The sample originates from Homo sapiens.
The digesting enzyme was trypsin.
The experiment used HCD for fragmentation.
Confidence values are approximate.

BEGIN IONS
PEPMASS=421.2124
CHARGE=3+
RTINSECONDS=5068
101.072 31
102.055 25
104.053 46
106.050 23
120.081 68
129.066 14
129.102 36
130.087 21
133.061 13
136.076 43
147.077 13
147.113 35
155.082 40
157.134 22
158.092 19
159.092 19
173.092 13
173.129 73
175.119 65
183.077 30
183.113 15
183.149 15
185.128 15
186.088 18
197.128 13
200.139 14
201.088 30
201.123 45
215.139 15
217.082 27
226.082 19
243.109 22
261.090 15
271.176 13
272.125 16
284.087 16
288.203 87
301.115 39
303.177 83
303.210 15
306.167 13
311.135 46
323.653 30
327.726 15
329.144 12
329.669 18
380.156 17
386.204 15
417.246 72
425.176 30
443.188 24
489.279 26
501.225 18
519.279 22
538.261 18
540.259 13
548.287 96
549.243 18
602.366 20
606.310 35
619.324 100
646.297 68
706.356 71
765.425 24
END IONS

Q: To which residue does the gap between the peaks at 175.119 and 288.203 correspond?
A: The gap equals 113.084 and corresponds to leucine or isoleucine (L/I), which has a residue mass of 113.084.

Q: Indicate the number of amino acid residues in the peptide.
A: Peptide length = 11 residues.

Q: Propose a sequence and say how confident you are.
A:
1) EAQNLSAMEIR (confidence 99%)

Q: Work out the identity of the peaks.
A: imm. Q 101.072, a1 102.055, imm. M 104.053, y1-NH3 158.092, a2 173.092, y1 175.119, b2-H2O 183.077, b2 201.088, y2-NH3 271.176, y2 288.203, b3-H2O 311.135, b3 329.144, internal-NLSA 386.204, y3 417.246, b4-H2O 425.176, b4 443.188, b5-H2O 538.261, y4 548.287, y5 619.324, y6 706.356

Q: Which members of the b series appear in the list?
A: b2, b3 and b4.

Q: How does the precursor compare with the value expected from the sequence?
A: The m/z should be 421.2117 in theory, so the error is +1.7 ppm.